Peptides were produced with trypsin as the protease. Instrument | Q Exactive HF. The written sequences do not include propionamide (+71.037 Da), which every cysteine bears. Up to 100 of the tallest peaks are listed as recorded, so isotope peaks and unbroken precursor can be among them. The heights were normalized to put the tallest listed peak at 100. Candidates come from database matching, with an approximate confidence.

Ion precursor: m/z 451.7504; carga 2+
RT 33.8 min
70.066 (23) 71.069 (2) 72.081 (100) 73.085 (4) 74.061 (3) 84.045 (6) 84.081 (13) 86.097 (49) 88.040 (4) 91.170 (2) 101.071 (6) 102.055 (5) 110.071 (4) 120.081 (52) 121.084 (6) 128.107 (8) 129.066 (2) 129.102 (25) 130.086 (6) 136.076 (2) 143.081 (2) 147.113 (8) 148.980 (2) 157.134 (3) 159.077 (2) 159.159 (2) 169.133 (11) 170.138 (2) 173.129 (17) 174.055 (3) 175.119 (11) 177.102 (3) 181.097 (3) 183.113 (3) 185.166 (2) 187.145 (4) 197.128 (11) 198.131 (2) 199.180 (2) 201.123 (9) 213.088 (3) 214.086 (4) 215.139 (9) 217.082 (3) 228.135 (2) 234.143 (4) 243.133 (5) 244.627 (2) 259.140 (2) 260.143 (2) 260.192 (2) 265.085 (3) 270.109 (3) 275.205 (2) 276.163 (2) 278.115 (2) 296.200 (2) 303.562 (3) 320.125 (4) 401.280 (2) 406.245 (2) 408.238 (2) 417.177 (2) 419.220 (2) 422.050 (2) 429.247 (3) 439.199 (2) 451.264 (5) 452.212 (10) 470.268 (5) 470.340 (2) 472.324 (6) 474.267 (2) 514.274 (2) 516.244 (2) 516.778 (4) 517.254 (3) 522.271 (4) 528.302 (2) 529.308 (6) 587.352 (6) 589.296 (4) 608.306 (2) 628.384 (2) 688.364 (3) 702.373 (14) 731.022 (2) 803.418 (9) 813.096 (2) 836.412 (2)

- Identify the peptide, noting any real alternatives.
  VTDDALIR
Confidence: 0.99

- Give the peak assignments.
  72.08 (Imm-V), 86.10 (Imm-L/I), 173.13 (a2), 702.37 (y6), 175.12 (y1), 803.42 (y7), 201.12 (b2), 587.35 (y5), 472.32 (y4), 88.04 (Imm-D), 73.09 (Imm-V isotope), 217.08 (int. TD), 74.06 (Imm-T), 183.11 (b2-H2O), 401.28 (y3)

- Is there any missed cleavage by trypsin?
  Missed cleavages: none.

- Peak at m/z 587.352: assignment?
  The peak at m/z 587.352 comes from y5, that is, the last 5 residues (DALIR), charge 1+.

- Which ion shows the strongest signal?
  The ion observed at m/z 72.081 is Imm-V. It represents the immonium ion of valine.